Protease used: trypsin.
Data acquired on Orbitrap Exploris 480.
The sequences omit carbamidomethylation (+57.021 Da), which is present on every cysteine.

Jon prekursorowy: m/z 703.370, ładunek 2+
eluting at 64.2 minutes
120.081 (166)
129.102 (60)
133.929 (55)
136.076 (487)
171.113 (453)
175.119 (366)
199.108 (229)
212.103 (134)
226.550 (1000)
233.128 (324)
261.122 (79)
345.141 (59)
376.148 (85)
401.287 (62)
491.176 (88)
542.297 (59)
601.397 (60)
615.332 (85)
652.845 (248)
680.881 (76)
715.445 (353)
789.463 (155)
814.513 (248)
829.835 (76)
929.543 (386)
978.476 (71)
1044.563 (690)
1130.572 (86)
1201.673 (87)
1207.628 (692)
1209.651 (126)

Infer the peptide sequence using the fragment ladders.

Precursor record: m/z 703.370 | charge 2+ | neutral mass 1404.725 Da.

y ions: C-terminus first, starting mass water plus a proton (19.018):
y1 175.119: +156.101 = R
y3 401.287: +226.168 = tentatively L/I + L/I
y5 601.397: +200.110 = possibly L/I + S, or T + V (order not shown)
y6 715.445: +114.048 = N
y7 814.513: +99.068 = V
y8 929.543: +115.030 = D
y9 1044.563: +115.020 = D
y10 1207.628: +163.065 = Y
End of the y ladder to MH+: 198.10 = possibly P + T (order not shown)

Combined: [198.10 Da]YDDVN[200.110 Da][226.168 Da]R. These steps give only the mass of each gap.

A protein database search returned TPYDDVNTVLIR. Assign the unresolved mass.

TP accounts for the 198.10 gap (calc. 198.100).
TV accounts for the 200.110 gap (calc. 200.116).
LI accounts for the 226.168 gap (calc. 226.168).
The whole peptide comes to 1404.725 Da, against 1404.725 measured.

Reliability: confident
Labelled peaks: 175.12: y1, 401.29: y3, 601.40: y5, 715.45: y6, 814.51: y7, 929.54: y8, 1044.56: y9, 1207.63: y10, 652.85: y11++, 199.11: b2, 171.11: a2, 233.13: internal-PY-CO, 261.12: internal-PY, 376.15: internal-PYD, 491.18: internal-PYDD, 136.08: Imm-Y